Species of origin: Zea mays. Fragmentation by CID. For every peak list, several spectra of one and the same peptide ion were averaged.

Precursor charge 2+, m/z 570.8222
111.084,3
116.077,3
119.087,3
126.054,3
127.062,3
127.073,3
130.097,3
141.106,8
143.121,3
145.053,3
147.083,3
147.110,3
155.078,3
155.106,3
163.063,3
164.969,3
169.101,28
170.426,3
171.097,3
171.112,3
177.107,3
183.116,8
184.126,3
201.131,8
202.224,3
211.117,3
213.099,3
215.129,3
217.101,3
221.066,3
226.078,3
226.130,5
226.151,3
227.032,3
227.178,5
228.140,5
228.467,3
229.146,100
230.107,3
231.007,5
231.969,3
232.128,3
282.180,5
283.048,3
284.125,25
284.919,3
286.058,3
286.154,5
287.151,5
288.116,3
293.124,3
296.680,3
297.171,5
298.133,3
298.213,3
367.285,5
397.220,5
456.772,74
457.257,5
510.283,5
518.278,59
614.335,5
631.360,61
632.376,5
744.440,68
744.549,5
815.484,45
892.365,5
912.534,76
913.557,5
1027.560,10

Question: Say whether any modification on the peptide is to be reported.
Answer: Nope.

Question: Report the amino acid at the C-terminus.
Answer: It is arginine (R).

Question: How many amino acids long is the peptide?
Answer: The peptide is 11 residues long.

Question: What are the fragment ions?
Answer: 141.106 -> internal PA-CO; 169.101 -> internal PA; 201.131 -> a2; 211.117 -> b2-H2O; 227.178 -> internal LL; 228.140 -> internal LN; 282.180 -> internal PAL; 284.125 -> internal DPA; 286.154 -> y3-NH3; 298.213 -> internal ALL; 397.220 -> b4; 456.772 -> y9++; 510.283 -> b5; 518.278 -> y5; 614.335 -> y6-NH3; 631.360 -> y6; 744.440 -> y7; 815.484 -> y8; 912.534 -> y9; 1027.560 -> y10

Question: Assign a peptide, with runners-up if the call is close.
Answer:
- IDPALLNTGAR [99%]

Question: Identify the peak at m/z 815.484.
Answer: Peak at m/z 815.484, assigned y8: the last 8 residues (ALLNTGAR), charge 1+.